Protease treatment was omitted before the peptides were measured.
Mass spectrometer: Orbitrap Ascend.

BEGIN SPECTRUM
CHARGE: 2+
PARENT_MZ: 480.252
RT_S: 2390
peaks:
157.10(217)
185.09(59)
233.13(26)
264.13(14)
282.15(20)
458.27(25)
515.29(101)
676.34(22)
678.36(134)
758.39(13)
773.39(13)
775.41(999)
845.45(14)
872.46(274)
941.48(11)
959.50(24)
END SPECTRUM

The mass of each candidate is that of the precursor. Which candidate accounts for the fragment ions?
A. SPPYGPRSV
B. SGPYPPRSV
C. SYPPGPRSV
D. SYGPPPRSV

A, peptide SPPYGPRSV. Matches (b and y ions) = 7 for A, 2 for B, 3 for C and 2 for D.

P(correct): 0.99
Peaks accounted for: 458.27 (y4), 515.29 (y5), 678.36 (y6), 775.41 (y7), 872.46 (y8), 185.09 (b2), 282.15 (b3), 758.39 (y7-NH3), 264.13 (b3-H2O), 157.10 (a2), 959.50 (parent)